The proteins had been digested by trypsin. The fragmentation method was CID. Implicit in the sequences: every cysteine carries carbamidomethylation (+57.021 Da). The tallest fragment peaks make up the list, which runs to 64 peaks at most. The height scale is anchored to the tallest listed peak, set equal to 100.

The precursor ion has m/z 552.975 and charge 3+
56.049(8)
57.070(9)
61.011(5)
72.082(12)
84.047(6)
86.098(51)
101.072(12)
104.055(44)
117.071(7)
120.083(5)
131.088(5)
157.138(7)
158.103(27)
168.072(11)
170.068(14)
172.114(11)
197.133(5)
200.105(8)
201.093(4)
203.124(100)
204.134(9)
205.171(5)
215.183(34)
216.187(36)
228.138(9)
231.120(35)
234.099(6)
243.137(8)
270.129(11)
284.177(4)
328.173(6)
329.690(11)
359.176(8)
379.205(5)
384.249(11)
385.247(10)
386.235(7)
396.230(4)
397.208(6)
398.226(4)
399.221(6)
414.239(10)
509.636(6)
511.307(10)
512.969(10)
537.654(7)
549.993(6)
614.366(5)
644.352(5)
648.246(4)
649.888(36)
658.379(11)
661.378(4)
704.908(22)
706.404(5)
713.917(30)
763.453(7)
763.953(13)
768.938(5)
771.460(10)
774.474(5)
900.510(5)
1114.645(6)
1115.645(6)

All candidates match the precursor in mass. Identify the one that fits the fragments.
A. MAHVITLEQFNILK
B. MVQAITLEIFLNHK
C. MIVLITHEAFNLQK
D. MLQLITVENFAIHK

MVQAITLEIFLNHK, listed as B.

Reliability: 0.99
Ion assignments: 284.177 [y(2)], 398.226 [y(3)], 511.307 [y(4)], 658.379 [y(5)], 329.690 [y(5)²⁺], 771.460 [y(6)], 386.235 [y(6)²⁺], 900.510 [y(7)], 1114.645 [y(9)], 614.366 [y(10)²⁺], 649.888 [y(11)²⁺], 713.917 [y(12)²⁺], 763.453 [y(13)²⁺], 231.120 [b(2)], 359.176 [b(3)], 644.352 [b(6)], 704.908 [y(12)-H2O²⁺], 203.124 [a(2)], 200.105 [int(QA)], 228.138 [int(VQ)], 243.137 [int(LE)], 414.239 [int(QAIT)], 72.082 [imm(V)], 84.047 [imm(E-H2O)], 86.098 [imm(L/I)], 101.072 [imm(Q)], 104.055 [imm(M)], 120.083 [imm(F)], 763.953 [y(13)²⁺+i], 1115.645 [y(9)+i]